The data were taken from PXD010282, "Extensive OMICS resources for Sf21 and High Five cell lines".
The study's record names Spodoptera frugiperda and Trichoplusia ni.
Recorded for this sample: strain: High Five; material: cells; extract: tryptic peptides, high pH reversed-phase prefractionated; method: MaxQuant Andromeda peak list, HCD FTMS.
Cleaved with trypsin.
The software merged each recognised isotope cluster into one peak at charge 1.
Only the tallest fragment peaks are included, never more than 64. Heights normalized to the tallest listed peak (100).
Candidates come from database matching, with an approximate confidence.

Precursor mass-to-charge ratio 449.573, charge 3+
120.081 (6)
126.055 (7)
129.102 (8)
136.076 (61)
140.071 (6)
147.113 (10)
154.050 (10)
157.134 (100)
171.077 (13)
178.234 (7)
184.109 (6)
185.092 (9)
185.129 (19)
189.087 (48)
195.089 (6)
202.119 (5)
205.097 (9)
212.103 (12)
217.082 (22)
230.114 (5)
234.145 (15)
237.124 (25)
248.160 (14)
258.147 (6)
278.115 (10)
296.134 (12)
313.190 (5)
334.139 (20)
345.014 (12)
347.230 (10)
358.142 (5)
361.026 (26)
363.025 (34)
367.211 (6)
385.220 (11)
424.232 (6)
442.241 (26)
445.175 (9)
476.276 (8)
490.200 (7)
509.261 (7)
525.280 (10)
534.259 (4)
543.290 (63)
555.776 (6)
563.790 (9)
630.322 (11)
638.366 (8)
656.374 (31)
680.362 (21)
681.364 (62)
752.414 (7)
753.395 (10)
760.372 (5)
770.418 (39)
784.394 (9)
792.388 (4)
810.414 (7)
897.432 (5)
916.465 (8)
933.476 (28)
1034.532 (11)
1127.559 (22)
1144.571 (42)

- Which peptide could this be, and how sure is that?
  1. AIQTYNLTGHTK: 99%

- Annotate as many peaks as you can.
  147.113: y1, 248.160: y2, 385.220: y3, 442.241: y4, 543.290: y5, 656.374: y6, 770.418: y7, 933.476: y8, 1034.532: y9, 185.129: b2, 313.190: b3, 129.102: y1-18, 367.211: y3-18, 184.109: y3-18^2, 424.232: y4-18, 525.280: y5-18, 638.366: y6-18, 752.414: y7-18, 753.395: y7-17, 1144.571: y10-18, 157.134: a2, 195.089: int GH, 202.119: int QT-28, 212.103: int QT-18, 230.114: int QT, 278.115: int YN, 296.134: int TGH, 136.076: imm. Y

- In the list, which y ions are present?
  y1, y2, y3, y4, y5, y6, y7, y8 and y9.

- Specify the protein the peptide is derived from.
  Uncharacterized protein LOC113501462 isoform X1 (LOC113501462, A0A7E5WCP2, Trichoplusia ni), residues 96 to 107.

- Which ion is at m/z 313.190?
  m/z 313.190 is b3: the first 3 residues (AIQ), charge 1+.